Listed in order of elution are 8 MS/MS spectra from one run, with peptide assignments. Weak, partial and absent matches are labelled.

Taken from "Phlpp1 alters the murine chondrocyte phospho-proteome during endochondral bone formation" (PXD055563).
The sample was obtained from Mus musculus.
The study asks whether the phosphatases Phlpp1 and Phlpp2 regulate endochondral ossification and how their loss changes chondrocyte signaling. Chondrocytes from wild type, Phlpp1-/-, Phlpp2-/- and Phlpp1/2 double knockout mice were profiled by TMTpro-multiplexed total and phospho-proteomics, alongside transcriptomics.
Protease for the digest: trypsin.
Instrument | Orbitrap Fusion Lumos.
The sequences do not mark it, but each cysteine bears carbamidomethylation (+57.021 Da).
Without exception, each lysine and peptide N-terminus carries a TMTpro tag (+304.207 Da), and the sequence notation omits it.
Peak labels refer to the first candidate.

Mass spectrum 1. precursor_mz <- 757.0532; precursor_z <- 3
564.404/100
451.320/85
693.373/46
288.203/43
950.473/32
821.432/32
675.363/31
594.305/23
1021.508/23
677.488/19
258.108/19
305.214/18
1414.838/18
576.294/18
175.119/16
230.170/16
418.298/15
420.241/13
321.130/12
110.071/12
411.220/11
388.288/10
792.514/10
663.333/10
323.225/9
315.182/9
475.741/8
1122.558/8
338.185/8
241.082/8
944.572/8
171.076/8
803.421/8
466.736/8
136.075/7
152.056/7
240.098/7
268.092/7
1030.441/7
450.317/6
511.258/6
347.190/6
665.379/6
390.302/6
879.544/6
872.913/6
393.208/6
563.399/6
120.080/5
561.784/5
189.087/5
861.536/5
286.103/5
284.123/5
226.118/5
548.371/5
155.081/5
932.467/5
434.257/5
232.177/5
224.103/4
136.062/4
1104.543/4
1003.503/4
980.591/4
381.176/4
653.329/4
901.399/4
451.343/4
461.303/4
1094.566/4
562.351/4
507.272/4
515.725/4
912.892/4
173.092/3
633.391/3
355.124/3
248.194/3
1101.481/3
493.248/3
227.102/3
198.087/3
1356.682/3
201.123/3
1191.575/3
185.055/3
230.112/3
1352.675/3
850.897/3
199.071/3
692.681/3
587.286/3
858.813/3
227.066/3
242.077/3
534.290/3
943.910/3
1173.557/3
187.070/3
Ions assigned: 155.081: AT-H2O internal; 171.076: TS-H2O internal; 173.092: AT internal; 189.087: TS internal; 230.112: QE-CO internal; 240.098: QE-H2O internal; 258.108: QE internal; 305.214: whole tag; 420.241: b1; 451.320: y1; 507.272: b2; 564.404: y2; 576.294: b3-H2O; 594.305: b3; 665.379: a4; 675.363: b4-H2O; 677.488: y3; 693.373: b4; 792.514: y4; 803.421: b5-H2O; 821.432: b5; 861.536: y5-H2O; 879.544: y5; 932.467: b6-H2O; 950.473: b6; 980.591: y6; 1003.503: b7-H2O; 1021.508: b7; 1094.566: a8; 1104.543: b8-H2O; 1122.558: b8; 1191.575: b9-H3PO4
Putative peptide: DSSVQEATS(ph)TSDILK
Certainty: strong
Close rivals: DSSVQEATST(ph)SDILK (very weak)
Too few site-determining ions to place the modification firmly.

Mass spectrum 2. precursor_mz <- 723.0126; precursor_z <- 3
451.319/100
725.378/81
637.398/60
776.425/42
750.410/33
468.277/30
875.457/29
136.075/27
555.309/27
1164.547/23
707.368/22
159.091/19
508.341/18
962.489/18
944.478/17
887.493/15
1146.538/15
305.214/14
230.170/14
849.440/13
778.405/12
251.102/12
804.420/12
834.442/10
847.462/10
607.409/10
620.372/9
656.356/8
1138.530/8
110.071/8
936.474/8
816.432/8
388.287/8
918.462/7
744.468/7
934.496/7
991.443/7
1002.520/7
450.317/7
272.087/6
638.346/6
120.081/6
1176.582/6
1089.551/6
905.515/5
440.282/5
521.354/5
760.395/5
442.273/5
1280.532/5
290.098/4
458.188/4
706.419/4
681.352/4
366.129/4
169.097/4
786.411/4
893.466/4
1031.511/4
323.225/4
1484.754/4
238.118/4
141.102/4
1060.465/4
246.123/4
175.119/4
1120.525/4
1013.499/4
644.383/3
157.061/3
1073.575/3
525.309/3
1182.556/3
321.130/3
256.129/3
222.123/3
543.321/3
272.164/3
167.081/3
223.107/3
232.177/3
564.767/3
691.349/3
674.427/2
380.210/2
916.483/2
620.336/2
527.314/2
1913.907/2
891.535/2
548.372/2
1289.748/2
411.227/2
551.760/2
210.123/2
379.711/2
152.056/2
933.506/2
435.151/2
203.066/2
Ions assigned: 136.075: immonium Y; 141.102: PA-CO internal; 159.091: immonium W; 169.097: PA internal; 203.066: SD internal; 223.107: YS-CO internal; 238.118: PAS-H2O internal; 251.102: YS internal; 256.129: PAS internal; 272.087: SSD-H2O internal; 290.098: SSD internal; 305.214: whole tag; 366.129: SDY internal; 440.282: a1; 451.319: y1; 458.188: PASSD internal; 468.277: b1; 527.314: a2; 555.309: b2; 620.372: y2-NH3; 637.398: y2; 638.346: b3-H2O; 656.356: b3; 706.419: y3-H2O; 725.378: b4-H3PO4; 887.493: y4; 893.466: b6-H3PO4; 991.443: b6; 1002.520: y5; 1060.465: b7-H2O; 1089.551: y6; 1176.582: y7; 1182.556: b9-H3PO4; 1280.532: b9
Putative peptide: YSTS(ph)PASSDYSWK
Certainty: very strong

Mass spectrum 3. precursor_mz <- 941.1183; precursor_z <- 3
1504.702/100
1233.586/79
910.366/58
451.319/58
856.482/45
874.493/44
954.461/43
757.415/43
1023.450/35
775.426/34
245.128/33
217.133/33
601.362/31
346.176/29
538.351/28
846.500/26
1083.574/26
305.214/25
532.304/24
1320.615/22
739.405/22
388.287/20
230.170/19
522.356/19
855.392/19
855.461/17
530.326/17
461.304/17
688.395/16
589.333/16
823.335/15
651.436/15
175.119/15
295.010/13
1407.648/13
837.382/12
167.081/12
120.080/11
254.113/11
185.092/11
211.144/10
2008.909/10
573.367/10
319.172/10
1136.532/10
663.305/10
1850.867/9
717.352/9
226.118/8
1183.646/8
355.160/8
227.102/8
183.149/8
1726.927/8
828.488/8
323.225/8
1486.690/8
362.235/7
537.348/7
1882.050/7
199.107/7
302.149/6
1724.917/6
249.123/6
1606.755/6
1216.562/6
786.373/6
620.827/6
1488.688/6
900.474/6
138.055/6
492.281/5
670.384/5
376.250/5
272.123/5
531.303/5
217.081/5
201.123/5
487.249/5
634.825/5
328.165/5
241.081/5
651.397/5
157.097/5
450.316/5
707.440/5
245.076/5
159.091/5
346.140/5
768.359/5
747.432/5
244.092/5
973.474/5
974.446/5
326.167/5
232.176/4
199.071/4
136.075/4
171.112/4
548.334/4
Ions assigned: 120.080: immonium F; 157.097: PS-CO internal; 167.081: PS-H2O internal; 171.112: TP-CO internal; 175.119: y1; 183.149: PL-CO internal; 185.092: PS internal; 199.107: TP internal; 201.123: LS internal; 211.144: PL internal; 217.133: PF-CO internal; 245.128: PF internal; 249.123: FT internal; 254.113: PSS-H2O internal; 272.123: PSS internal; 305.214: whole tag; 319.172: y3; 328.165: PFT-H2O internal; 346.176: PFT internal; 362.235: b1; 461.304: b2; 530.326: b3-H3PO4; 601.362: b4-H3PO4; 663.305: y6; 688.395: b5-H3PO4; 768.359: b5-H2O; 775.426: b6-H3PO4; 786.373: b5; 823.335: y7; 855.392: b6-H2O; 874.493: b7-H3PO4; 910.366: y8; 954.461: b7-H2O; 1023.450: y9; 1136.532: y10; 1216.562: y11-NH3; 1233.586: y11; 1320.615: y12; 1407.648: y13; 1486.690: y14-H2O; 1504.702: y14
Putative peptide: GVS(ph)ASSVPFTPSSPLLSCSQEGSR
Certainty: strong
Close rivals: GVSAS(ph)SVPFTPSSPLLSCSQEGSR (very weak)
Too few site-determining ions to place the modification firmly.

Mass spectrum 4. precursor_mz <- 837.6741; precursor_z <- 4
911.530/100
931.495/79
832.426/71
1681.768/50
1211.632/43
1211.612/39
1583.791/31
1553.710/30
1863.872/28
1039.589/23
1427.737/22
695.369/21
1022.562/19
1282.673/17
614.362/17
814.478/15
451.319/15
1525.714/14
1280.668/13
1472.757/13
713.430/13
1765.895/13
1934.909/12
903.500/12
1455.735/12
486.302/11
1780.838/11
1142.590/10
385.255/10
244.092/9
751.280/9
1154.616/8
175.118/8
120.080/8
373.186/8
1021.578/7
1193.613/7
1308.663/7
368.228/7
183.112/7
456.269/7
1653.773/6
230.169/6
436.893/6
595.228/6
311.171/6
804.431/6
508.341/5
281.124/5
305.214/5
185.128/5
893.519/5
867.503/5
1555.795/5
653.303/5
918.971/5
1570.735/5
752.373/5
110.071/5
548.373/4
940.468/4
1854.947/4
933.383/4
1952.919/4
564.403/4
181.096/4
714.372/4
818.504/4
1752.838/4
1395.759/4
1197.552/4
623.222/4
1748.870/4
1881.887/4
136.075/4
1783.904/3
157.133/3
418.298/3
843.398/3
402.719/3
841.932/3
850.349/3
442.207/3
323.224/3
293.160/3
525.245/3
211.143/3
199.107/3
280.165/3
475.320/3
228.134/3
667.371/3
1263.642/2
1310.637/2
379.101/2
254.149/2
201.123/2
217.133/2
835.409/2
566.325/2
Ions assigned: 110.071: immonium H; 120.080: immonium F; 157.133: AL-CO internal; 175.118: y1; 181.096: PT-H2O internal; 183.112: VT-H2O internal; 185.128: AL internal; 199.107: PT internal; 201.123: VT internal; 211.143: PL internal; 228.134: QV internal; 244.092: DQ internal; 305.214: whole tag; 311.171: VPN internal; 368.228: y3-NH3; 373.186: PFQ internal; 379.101: PNS(ph) internal; 385.255: y3; 456.269: y8^2; 486.302: y4; 566.325: b3; 614.362: y5; 623.222: PNS(ph)PF internal; 667.371: a4; 695.369: b4; 713.430: y6; 751.280: PNS(ph)PFQ internal; 804.431: a5; 814.478: y7; 832.426: b5; 841.932: b13-H3PO4^2; 893.519: y8-H2O; 903.500: a6; 911.530: y8; 931.495: b6; 1021.578: y9-H2O; 1022.562: y9-NH3; 1039.589: y9; 1142.590: b8; 1154.616: y10; 1211.612: b9-H3PO4; 1211.632: y11; 1282.673: y12; 1308.663: b10-H3PO4; 1395.759: y13; 1455.735: b11-H3PO4; 1525.714: a11; 1553.710: b11; 1583.791: b12-H3PO4; 1653.773: a12; 1681.768: b12; 1752.838: a13; 1780.838: b13; 1783.904: b14-H3PO4; 1854.947: b15-H3PO4; 1863.872: b14-H2O; 1881.887: b14; 1934.909: b15-H2O; 1952.919: b15
Putative peptide: FGGEHVPNS(ph)PFQVTALAGDQPTVQTPLR
Certainty: very strong

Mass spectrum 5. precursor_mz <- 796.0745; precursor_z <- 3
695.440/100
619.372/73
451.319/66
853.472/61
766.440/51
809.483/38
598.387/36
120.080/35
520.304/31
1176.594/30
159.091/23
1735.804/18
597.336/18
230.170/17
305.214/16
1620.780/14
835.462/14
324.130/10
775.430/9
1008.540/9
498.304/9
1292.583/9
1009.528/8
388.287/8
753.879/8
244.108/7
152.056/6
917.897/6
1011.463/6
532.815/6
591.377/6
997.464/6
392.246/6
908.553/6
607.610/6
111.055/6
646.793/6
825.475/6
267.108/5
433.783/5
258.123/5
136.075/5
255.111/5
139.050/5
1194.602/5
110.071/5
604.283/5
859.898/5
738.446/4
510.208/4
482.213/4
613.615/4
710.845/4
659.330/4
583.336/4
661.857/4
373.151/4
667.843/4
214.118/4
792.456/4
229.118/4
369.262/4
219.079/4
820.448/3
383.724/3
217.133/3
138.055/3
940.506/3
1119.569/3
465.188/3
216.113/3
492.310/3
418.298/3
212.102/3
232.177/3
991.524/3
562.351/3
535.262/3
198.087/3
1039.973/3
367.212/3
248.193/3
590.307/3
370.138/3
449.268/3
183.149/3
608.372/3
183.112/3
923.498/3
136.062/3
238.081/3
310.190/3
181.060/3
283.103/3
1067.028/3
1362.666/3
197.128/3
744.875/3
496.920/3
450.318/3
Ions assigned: 120.080: immonium F; 159.091: immonium W; 212.102: NP internal; 214.118: VN internal; 216.113: GW-CO internal; 244.108: GW internal; 305.214: whole tag; 392.246: b1; 449.268: b2; 451.319: y1; 492.310: a3; 520.304: b3; 591.377: a4; 598.387: y2; 619.372: b4; 695.440: y3; 738.446: a5; 766.440: b5; 792.456: y4-NH3; 809.483: y4; 825.475: a6; 835.462: b6-H2O; 853.472: b6; 908.553: y5; 940.506: b7; 1009.528: b8-H3PO4; 1194.602: b10-H3PO4; 1292.583: b10; 1620.780: y11
Putative peptide: SGAVFSSS(ph)QGWVNPFK
Certainty: very strong

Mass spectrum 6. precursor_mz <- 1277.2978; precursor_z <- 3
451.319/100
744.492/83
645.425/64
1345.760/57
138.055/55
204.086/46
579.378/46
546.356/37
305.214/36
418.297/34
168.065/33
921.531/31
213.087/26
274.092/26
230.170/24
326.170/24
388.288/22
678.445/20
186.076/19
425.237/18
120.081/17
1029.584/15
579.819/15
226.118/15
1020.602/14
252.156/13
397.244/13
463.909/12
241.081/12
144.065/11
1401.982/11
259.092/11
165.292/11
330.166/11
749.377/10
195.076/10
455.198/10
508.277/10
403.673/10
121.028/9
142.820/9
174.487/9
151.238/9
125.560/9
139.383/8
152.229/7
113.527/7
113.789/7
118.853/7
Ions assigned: 213.087: PD internal; 241.081: EE-H2O internal; 259.092: EE internal; 305.214: whole tag; 326.170: PDI internal; 418.297: b1; 425.237: LVPD internal; 451.319: y1; 546.356: b2; 579.378: y2; 645.425: b3; 678.445: y3; 744.492: b4; 921.531: y5; 1020.602: y6; 1029.584: b7-H3PO4; 1345.760: y9
Putative peptide: LQVVSES(ph)EEEGGADEEEALVPDIVNEVQK
Certainty: weak
Close rivals: LQVVS(ph)ESEEEGGADEEEALVPDIVNEVQK (weak)
Too few site-determining ions to place the modification firmly.

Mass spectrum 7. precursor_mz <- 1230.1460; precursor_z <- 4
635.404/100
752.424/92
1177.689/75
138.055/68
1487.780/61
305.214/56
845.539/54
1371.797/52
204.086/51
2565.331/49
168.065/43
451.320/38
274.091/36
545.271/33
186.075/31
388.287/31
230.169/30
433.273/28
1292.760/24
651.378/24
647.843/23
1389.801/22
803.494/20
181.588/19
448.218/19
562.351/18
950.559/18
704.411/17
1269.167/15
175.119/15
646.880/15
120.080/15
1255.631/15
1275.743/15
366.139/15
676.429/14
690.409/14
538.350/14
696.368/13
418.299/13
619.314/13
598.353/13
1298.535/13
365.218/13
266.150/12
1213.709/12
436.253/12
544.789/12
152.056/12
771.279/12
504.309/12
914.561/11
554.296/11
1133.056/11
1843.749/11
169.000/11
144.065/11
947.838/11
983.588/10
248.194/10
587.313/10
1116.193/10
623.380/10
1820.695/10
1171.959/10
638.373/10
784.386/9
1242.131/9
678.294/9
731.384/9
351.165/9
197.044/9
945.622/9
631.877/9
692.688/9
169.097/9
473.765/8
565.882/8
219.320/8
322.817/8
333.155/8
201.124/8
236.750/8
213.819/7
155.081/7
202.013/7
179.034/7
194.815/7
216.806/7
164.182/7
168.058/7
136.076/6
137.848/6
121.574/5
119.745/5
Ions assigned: 120.080: immonium F; 266.150: PPA internal; 305.214: whole tag; 365.218: PPAV internal; 433.273: b1; 436.253: PPAVA internal; 451.320: y1; 504.309: b2; 538.350: y2; 598.353: y9-H3PO4^2; 623.380: a3; 635.404: y3; 646.880: y10-H3PO4^2; 651.378: b3; 690.409: QEK internal; 752.424: b4; 803.494: LQEK internal; 845.539: y5; 914.561: y6-H3PO4; 1255.631: b9; 1292.760: y10-H3PO4; 1389.801: y11-H3PO4; 1487.780: y11
Putative peptide: QAFTPSSTMMEVFLQEKPPAVATSTAAPPPPSS(ph)PLPSK
Certainty: moderate

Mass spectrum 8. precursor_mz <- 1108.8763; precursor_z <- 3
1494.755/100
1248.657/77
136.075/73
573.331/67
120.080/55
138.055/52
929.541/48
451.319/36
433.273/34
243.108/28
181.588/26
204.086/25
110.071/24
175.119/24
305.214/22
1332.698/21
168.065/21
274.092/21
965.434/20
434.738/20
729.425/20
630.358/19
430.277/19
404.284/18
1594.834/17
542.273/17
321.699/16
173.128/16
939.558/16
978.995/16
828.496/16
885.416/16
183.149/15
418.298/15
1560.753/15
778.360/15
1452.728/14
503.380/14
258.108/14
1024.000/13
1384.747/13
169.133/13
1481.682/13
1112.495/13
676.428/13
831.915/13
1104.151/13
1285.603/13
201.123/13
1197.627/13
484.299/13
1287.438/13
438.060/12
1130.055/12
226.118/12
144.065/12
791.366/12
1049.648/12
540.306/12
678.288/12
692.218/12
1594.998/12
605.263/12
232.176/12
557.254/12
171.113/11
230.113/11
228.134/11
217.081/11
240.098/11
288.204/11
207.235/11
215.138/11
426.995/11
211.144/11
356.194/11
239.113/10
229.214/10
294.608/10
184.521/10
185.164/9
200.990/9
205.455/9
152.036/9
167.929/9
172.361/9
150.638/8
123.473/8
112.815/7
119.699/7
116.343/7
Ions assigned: 120.080: immonium F; 136.075: immonium Y; 175.119: y1; 288.204: y2; 305.214: whole tag; 356.194: INQ internal; 430.277: y4; 433.273: b1; 573.331: b3-H3PO4; 630.358: y6; 729.425: y7; 828.496: y8; 929.541: y9; 965.434: b6-H2O; 1112.495: b7; 1248.657: y12; 1494.755: y14-CH4SO
Putative peptide: QAS(ph)PSQESINQLVYM(ox)GFDTVVAEAALR
Certainty: strong